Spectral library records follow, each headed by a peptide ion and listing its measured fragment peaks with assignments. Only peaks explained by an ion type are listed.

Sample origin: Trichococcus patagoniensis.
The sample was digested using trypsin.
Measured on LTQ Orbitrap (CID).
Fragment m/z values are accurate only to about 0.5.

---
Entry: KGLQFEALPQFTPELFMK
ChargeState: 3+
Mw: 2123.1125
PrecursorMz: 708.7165
data:
  538.14: 34  # y4
  610.50: 136  # y10-H2O^2 or y10-NH3^2
  619.44: 1000  # y10^2
  630.29: 216  # b11^2
  680.59: 223  # b12^2
  764.26: 121  # y6
  765.17: 25  # y6 13C
  774.12: 83  # b7
  775.21: 30  # b7 13C
  887.21: 639  # b8
  989.10: 119  # b17^2 or y17-H2O^2
  1012.35: 118  # y8
  1013.45: 27  # y8 13C
  1140.27: 55  # y9
  1237.45: 46  # y10
  1238.55: 19  # y10 13C
Posterior probability: 99%

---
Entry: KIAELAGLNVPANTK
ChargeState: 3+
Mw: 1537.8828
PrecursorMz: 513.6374
data:
  248.12: 29  # y2
  265.70: 93  # y5^2
  313.08: 16  # b3
  315.07: 32  # y6^2
  398.56: 84  # b8^2
  433.12: 28  # y4
  442.13: 114  # b4
  455.51: 221  # b9^2
  492.73: 21  # y10^2
  496.78: 118  # b10-NH3^2 or b10-H2O^2
  505.11: 311  # b10^2
  530.14: 1000  # y5
  531.11: 76  # y5 13C
  555.16: 83  # b5
  626.15: 77  # b6
  629.20: 150  # y6
  683.26: 104  # b7
  726.16: 41  # y7-NH3
  743.20: 252  # y7
  744.34: 21  # y7 13C
  796.28: 158  # b8
  797.30: 21  # b8 13C
  910.27: 128  # b9
  911.33: 18  # b9 13C
  1009.36: 117  # b10
  1010.46: 23  # b10 13C
Posterior probability: 99%

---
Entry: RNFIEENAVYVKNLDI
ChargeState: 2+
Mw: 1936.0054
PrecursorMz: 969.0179
data:
  531.26: 39  # b4
  584.21: 48  # y5-H2O
  602.26: 129  # y5
  701.17: 94  # y6
  789.58: 201  # b13^2 or b6
  846.03: 251  # b14^2
  864.13: 118  # y7
  903.57: 1000  # b15^2 or b7
  974.36: 48  # b8
  1056.45: 36  # b9-NH3
  1073.32: 604  # b9
  1074.39: 242  # b9 13C
  1219.39: 29  # b10-NH3
  1236.32: 332  # b10
  1335.49: 680  # b11
  1336.50: 331  # b11 13C
  1406.54: 47  # y12
  1463.72: 155  # b12
  1464.81: 85  # b12 13C
Posterior probability: 99%

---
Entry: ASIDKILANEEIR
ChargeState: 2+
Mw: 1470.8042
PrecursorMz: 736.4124
data:
  387.10: 107  # b4
  543.41: 330  # y9^2
  546.32: 86  # y4
  601.01: 135  # y10^2
  610.28: 124  # b6-H2O
  628.26: 496  # b6
  629.16: 85  # b6 13C
  657.22: 126  # y11^2
  660.14: 276  # y5
  661.08: 79  # y5 13C
  714.25: 90  # y6-NH3
  723.48: 201  # b7-H2O
  727.12: 331  # parent-H2O^2
  731.32: 159  # y6
  741.36: 153  # b7
  812.31: 219  # b8
  844.33: 1000  # y7
  845.43: 163  # y7 13C
  926.40: 42  # b9
  957.40: 696  # y8
  958.55: 135  # y8 13C
  1085.58: 142  # y9
  1167.50: 37  # b11-NH3
  1200.64: 111  # y10
  1297.47: 73  # b12
  1298.30: 35  # b12 13C
Posterior probability: 99%

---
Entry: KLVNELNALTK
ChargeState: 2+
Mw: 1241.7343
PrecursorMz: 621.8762
data:
  341.25: 89  # b3
  432.22: 129  # y4
  438.15: 100  # b4-NH3
  546.19: 192  # y5
  584.13: 118  # b5
  612.88: 1000  # parent-H2O^2
  659.33: 245  # y6
  697.05: 177  # b6
  788.33: 267  # y7
  882.25: 278  # b8
  902.23: 745  # y8
  995.38: 646  # b9
  1001.38: 810  # y9
  1096.38: 259  # b10
  1114.32: 822  # y10
Posterior probability: 99%